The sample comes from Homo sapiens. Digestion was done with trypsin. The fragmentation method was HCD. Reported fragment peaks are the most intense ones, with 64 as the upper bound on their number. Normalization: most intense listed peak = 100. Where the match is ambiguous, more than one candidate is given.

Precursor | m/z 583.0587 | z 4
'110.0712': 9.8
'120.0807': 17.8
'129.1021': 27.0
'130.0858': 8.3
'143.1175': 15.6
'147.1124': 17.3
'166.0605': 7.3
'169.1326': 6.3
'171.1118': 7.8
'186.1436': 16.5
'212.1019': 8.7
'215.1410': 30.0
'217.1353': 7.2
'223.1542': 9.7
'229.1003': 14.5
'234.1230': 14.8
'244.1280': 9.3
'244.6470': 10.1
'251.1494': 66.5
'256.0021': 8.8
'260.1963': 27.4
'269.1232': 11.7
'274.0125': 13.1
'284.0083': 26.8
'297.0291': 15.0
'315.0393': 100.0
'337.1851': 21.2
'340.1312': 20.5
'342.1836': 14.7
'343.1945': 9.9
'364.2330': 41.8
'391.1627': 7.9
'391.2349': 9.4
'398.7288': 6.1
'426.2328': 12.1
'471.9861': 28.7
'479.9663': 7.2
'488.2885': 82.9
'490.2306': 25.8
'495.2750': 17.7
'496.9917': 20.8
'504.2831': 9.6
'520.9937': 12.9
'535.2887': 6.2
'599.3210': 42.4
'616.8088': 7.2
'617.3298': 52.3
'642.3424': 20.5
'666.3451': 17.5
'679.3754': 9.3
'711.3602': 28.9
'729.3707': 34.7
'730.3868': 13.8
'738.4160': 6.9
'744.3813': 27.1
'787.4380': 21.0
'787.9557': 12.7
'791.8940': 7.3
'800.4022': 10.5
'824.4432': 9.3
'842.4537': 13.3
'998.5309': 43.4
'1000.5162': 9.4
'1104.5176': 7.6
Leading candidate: LHLMFSLM[Oxidation]DKVPNGIEPMLK
Match probability: 99%
Mass error: +0.6 ppm
Explained intensity: 65%
Backbone bonds with an ion: 16 of 19
Protein's organism: Homo sapiens
Assigned peaks:
110.0712 Imm-H
120.0807 Imm-F
129.1021 y1-H2O
130.0858 y1-NH3
143.1175 internal-GI-CO
147.1124 y1
171.1118 internal-GI
212.1019 internal-PN
223.1542 a2
229.1003 internal-PM
244.1280 internal-DK
244.6470 y4 2+
251.1494 b2
260.1963 y2
269.1232 internal-PNG
342.1836 internal-PML
343.1945 internal-DKV
364.2330 b3
391.1627 internal-M[Oxidation]DK
391.2349 y3
488.2885 y4
490.2306 internal-M[Oxidation]DKV
495.2750 b4
599.3210 y5-H2O
616.8088 b10 2+
617.3298 y5
642.3424 b5
666.3451 b11 2+
711.3602 b6-H2O
729.3707 b6
744.3813 y13 2+
787.4380 y7
791.8940 b14-NH3 2+
800.4022 b14 2+
824.4432 b7-H2O
842.4537 b7
998.5309 y9
1104.5176 b9